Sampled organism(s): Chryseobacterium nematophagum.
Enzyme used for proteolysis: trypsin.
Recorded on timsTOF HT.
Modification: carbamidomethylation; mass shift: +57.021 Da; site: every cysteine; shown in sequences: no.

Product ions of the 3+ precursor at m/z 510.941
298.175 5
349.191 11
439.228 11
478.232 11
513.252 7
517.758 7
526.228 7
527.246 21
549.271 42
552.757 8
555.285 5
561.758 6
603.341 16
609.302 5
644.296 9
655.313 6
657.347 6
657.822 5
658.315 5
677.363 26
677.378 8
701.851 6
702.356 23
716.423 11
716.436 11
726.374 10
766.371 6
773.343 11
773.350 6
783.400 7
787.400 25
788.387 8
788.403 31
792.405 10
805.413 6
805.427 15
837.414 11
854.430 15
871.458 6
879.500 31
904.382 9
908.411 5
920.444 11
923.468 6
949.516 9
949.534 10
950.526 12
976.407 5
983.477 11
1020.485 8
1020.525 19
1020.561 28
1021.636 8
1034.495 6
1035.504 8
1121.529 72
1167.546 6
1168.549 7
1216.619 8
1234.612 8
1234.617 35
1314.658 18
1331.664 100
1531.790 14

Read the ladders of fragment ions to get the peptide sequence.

In neutral form, the 3+ precursor at m/z 510.941 has a mass of 1529.801 Da.

Take water plus a proton (19.018) as the start and read the y series from the C-terminus:
y? 349.191: +330.173 = residues left unassigned
y? 478.232: +129.041 = E
y? 549.271: +71.039 = A
y? 677.363: +128.092 = K
y? 805.427: +128.064 = Q
y? 920.444: +115.017 = D
y? 1034.495: +114.051 = N
y? 1121.529: +87.034 = S
y? 1234.612: +113.083 = L/I
y? 1331.664: +97.052 = P
Taking the last y ion from MH+ leaves 199.14 = a gap that could be A + K

b ions read from the N-terminal end; the starting point is a proton (1.007):
b? 726.374: +725.367 = residues left unassigned
b? 854.430: +128.056 = Q

The steps fix <gap 199.14>PLSNDQKAE<gap 330.173>, where a mass stands for residues that they leave open. Any L could be I.

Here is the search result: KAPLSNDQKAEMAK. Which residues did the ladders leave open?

- KA: calculated 199.132, observed 199.14
- MAK: calculated 330.173, observed 330.173
Total: 1529.787 Da calculated, 1529.801 Da from the precursor.

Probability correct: 0.99
Ion assignments: int PLS at 298.175; y3 at 349.191; y4 at 478.232; y9++ at 517.758; int PLSND at 527.246; y5 at 549.271; y10-NH3++ at 552.757; y11-NH3++ at 609.302; y12-NH3++ at 657.822; y6 at 677.363; y13++ at 701.851; b7 at 726.374; y7-H2O at 787.400; y7-NH3 at 788.403; y7 at 805.427; b8-NH3 at 837.414; b8 at 854.430; y8 at 920.444; y9 at 1034.495; y10 at 1121.529; y11-H2O at 1216.619; y11 at 1234.612; y12-NH3 at 1314.658; y12 at 1331.664